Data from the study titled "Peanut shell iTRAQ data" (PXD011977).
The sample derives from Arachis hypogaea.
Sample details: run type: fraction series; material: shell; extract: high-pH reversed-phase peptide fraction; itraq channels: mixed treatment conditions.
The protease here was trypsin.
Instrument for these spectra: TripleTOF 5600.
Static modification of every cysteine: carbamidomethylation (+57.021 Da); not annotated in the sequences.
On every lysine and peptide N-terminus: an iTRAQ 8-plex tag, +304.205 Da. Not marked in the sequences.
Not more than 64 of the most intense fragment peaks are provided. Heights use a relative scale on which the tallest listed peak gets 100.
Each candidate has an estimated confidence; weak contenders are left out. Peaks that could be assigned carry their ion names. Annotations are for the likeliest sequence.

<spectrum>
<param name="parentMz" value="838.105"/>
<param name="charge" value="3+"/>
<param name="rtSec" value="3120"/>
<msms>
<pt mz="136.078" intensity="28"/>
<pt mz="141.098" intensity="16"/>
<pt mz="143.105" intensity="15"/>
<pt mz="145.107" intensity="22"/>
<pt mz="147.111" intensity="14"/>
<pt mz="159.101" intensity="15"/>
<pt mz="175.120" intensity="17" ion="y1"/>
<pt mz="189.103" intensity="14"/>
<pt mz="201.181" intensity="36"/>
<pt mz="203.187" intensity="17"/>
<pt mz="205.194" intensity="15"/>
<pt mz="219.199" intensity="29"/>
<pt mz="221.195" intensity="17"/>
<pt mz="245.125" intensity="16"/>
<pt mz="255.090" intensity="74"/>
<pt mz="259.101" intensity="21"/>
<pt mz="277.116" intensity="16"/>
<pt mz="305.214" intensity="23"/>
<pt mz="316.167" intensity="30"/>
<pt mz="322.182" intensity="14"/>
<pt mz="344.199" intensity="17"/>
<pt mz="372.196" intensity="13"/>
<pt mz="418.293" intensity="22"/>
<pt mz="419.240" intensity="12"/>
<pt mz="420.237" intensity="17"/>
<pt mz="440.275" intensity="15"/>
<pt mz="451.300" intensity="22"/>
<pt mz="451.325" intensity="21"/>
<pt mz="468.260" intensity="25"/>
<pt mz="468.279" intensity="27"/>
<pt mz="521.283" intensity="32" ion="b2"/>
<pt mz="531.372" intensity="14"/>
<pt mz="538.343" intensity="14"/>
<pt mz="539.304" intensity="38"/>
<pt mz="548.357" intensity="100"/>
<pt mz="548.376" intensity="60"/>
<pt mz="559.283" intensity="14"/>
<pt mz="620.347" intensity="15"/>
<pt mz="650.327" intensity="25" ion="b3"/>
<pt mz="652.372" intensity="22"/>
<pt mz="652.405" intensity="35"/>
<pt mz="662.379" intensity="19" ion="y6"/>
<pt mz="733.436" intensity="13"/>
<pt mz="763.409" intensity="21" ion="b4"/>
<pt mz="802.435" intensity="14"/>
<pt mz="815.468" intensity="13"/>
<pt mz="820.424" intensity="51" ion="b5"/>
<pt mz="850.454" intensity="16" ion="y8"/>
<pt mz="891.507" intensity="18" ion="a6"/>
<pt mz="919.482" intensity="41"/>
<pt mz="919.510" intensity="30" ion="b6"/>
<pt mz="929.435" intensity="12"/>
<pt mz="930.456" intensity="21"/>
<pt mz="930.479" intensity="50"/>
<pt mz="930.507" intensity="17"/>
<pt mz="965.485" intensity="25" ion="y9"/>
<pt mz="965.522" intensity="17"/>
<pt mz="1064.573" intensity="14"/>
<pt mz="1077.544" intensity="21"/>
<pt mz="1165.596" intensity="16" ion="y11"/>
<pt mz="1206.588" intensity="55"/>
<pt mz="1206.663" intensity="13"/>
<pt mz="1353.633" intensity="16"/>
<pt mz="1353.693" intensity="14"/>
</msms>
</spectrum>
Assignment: TDELGVPFAITVDSTSSVTIR (high)
Modified residues: only the fixed ones
Backbone bonds with an ion: 10 of 20
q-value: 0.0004
Species: Arachis hypogaea